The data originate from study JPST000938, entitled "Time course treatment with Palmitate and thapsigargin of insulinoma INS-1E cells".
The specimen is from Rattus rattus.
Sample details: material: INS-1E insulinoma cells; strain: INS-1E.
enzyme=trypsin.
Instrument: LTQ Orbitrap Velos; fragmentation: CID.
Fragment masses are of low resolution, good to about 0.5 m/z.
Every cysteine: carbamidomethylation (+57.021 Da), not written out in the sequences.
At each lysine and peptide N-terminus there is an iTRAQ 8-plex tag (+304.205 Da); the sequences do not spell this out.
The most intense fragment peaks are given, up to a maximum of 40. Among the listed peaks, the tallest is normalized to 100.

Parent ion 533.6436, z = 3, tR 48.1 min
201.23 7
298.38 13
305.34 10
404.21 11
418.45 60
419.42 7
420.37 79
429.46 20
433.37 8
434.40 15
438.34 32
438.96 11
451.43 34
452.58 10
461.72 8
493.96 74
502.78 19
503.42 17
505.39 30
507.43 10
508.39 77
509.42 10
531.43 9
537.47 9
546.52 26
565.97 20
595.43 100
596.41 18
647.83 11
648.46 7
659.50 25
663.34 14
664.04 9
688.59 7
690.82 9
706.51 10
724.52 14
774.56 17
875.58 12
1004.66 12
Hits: {"LLQDTESGK": "almost certain, 99%"}
Mass error: -2.9 ppm | Explained intensity: 76% | Cleavages seen: 8 of 8 | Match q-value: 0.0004 | Source protein: Calcineurin-binding protein cabin-1 (Cabin1, O88480) | Protein positions: 1849-1857 | Observed mass: 1597.909 Da | Residues whose order the peaks leave open: none
What each peak is:
- y1, 451.43
- y2, 508.39
- y3, 595.43
- y3^2, 298.38
- y4, 724.52
- b1, 418.45
- b2, 531.43
- b3, 659.50
- b4, 774.56
- b5, 875.58
- b5^2, 438.34
- b6, 1004.66
- b6^2, 502.78
- b7^2, 546.52
- y1-18, 433.37
- y1-17, 434.40
- y4-18, 706.51
- y6-18^2, 461.72
- b5-18^2, 429.46
- b6-18^2, 493.96
- b7-18^2, 537.47
- b8-18^2, 565.97
- a2, 503.42
- b1 iso1, 419.42
- y1 iso1, 452.58
- y2 iso1, 509.42
- y3 iso1, 596.41